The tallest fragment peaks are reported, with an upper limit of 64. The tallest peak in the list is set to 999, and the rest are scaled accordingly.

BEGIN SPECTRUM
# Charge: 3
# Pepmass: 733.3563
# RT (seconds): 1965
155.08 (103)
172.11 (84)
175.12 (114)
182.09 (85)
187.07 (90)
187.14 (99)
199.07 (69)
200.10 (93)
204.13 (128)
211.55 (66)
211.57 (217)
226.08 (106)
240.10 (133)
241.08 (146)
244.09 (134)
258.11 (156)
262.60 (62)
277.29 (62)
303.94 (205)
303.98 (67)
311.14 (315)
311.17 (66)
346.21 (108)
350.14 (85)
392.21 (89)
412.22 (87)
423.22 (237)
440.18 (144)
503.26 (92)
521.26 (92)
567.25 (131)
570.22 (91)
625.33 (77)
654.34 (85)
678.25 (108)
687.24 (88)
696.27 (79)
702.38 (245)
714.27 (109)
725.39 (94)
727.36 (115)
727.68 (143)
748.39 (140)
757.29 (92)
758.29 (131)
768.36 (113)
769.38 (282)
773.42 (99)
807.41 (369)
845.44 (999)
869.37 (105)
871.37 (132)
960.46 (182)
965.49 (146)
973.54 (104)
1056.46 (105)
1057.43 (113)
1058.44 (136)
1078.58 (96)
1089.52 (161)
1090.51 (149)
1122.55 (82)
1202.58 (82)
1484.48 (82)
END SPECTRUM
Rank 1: QAQEQPGEKLEDPGGLEGSTK
Estimated probability: 0.90
Could also be: n/a
Precursor mass error: -1.3 ppm | Share of listed intensity explained: 39% | Neutral mass: 2197.047 Da
Annotated peaks:
- y4+, 392.21
- y5+ +E, 521.26
- y8+ +GGL, 748.39
- y9+ +P, 845.44
- y9++, 423.22
- y10+ +D, 960.46
- y11+ +E, 1089.52
- y12+ +L, 1202.58
- y16++, 807.41
- b2+ +QA, 200.10
- b2-H2O+, 182.09
- b3-NH3+, 311.14
- b4-NH3+, 440.18
- b5-H2O+, 567.25
- a2+, 172.11
- p-H2O+++, 727.36
- p-NH3+++, 727.68

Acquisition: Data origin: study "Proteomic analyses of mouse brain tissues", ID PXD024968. Taxon: Mus musculus. Tissue proteins run briefly into an SDS-PAGE gel, single band excised, trypsin digested; label-free shotgun LC-MS/MS on a Q Exactive HF; Mascot search against mouse SwissProt. Cleavage enzyme: trypsin. Peptides were fragmented with HCD and the spectra were recorded on Q Exactive HF.